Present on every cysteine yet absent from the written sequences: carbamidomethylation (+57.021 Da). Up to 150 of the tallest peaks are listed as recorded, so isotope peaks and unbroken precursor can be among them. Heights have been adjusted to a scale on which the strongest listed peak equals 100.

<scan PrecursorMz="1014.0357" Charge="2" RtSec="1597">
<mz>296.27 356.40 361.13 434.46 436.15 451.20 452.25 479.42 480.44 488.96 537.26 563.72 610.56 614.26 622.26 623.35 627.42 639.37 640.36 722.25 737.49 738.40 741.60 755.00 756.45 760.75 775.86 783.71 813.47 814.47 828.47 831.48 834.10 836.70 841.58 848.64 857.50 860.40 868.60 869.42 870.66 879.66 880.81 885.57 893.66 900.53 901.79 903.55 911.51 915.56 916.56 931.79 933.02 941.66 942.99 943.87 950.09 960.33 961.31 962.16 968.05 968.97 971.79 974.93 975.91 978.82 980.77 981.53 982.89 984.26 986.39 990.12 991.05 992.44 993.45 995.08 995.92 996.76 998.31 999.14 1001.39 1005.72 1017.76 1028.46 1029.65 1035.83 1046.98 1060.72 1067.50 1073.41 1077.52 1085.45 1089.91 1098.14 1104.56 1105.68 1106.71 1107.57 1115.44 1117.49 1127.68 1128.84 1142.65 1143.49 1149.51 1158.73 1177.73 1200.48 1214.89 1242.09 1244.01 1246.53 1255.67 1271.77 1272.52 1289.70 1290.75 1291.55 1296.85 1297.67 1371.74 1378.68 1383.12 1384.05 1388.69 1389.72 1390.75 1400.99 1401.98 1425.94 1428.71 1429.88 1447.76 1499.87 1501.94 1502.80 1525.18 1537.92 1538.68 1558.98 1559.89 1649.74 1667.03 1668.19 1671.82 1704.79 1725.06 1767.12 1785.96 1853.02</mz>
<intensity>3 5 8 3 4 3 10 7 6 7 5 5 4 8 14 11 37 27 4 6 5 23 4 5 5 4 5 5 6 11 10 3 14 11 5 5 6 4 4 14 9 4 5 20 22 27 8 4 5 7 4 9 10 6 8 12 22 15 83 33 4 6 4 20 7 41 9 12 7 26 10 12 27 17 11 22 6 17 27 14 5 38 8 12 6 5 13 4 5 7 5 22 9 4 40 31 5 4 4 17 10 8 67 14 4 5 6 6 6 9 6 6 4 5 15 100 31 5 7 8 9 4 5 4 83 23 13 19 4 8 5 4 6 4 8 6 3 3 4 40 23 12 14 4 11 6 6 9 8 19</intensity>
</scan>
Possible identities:
#1 KINLGIVFGGQSGEHEVSR (firm, 99%)
Mods: none; Monoisotopic mass: 2026.0596 Da; Error: -1.4 ppm; Cleavages seen: 17 of 18; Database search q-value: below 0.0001; Protein: D-alanine--D-alanine ligase (ddl, A0A6N2Z8H5); Residues: 165-183; Measured neutral mass: 2026.057 Da; Order taken from the database: V17-S18
Peak annotations:
mz,ion
1289.70,y_12
1388.69,y_13
1142.65,y_11
1558.98,y_15
627.42,y_5
1290.75,y_12 isotope
639.37,b_6
900.53,y_8
738.40,b_7 or y_6-H2O
1389.72,y_13 isotope
1559.89,y_15 isotope
950.09,y_18++
1085.45,y_10
893.66,y_17++
885.57,b_8
1400.99,b_14
1853.02,b_18
1667.03,b_16
1143.49,y_11 isotope
834.10,b_16++
622.26,b_6-NH3
1028.46,y_9
981.53,b_10-H2O
1671.82,y_16
836.70,y_16++
1127.68,b_11
452.25,b_4-NH3
1371.74,y_13-NH3
1501.94,y_14
361.13,y_3
1785.96,y_17
1128.84,b_11 isotope
1029.65,y_9 isotope
813.47,y_7
1214.89,b_12
1502.80,y_14 isotope
1067.50,y_10-H2O
356.40,b_3
756.45,y_6
1401.98,b_14 isotope
868.60,b_8-NH3
1668.19,b_16 isotope
640.36,b_6 isotope
1537.92,b_15

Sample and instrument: The sample comes from Eubacterium limosum. Anaerobic cultures harvested at OD600 0.45; cryogrinding, RIPA and urea/thiourea lysis, TCA precipitation, trypsin digestion; 2D LC (high-pH C18, 8 fractions, then low-pH C18) on Orbitrap Fusion with CID/ETD ion-trap MS2. The sample: strain: ATCC 8486; material: cells; medium: defined medium with 50 mM proline betaine; treatment: growth substrate proline betaine. The protease here was trypsin. Acquired on Orbitrap Fusion. Fragments were measured at unit resolution, so match them within 0.5 m/z.